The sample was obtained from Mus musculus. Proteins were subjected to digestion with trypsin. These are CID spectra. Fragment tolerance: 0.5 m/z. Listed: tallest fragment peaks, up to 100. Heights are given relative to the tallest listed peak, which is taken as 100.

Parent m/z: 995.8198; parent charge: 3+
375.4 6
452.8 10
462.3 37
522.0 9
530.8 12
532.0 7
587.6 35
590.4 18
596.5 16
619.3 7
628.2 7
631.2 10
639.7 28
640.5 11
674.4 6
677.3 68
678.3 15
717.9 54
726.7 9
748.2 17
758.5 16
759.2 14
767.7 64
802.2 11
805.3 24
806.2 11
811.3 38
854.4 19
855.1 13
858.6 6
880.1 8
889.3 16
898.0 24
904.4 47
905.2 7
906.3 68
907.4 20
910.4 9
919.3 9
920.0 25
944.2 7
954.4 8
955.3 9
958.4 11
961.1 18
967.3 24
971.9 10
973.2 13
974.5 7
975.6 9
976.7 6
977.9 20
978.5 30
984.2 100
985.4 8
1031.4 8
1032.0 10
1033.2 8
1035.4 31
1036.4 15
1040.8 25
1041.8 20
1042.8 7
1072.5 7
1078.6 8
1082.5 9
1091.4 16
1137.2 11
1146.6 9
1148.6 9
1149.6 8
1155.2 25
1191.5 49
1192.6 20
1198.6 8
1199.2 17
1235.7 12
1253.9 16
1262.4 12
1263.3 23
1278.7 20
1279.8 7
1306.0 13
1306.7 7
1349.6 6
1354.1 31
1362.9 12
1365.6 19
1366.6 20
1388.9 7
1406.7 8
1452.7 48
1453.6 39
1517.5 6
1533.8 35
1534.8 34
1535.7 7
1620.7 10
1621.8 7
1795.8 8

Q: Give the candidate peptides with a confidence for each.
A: [TMT6plex]-SQSSEGVSSLSSSPSNSLETQSQSLSR
Estimated confidence: near certain

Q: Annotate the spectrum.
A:
y3	375.4
b7++	452.8
y4	462.3
y5	590.4
b4	619.3
y6	677.3
y6 isotope	678.3
b13-H2O++	717.9
b13++	726.7
b5	748.2
y14++	767.7
y7 or b6	805.3
y15++	811.3
y16++	854.4
y17++	898.0
b7	904.4
b7 isotope	905.2
y8	906.3
y8 isotope	907.4
b17-H2O++	910.4
b17++	919.3
y18++	954.4
b8-NH3	974.5
b19-H2O++	1031.4
y9	1035.4
y9 isotope	1036.4
b9	1078.6
b20++ or y21++	1091.4
y10	1148.6
y10 isotope	1149.6
b21++	1155.2
b10	1191.5
b10 isotope	1192.6
b22++	1198.6
b11	1278.7
b11 isotope	1279.8
b24++	1306.0
y12	1349.6
b25++	1362.9
b12	1365.6
b12 isotope	1366.6
b13	1452.7
b13 isotope	1453.6
y14	1533.8
y14 isotope	1534.8
y15	1620.7
y15 isotope	1621.8

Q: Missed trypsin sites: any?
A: It has none.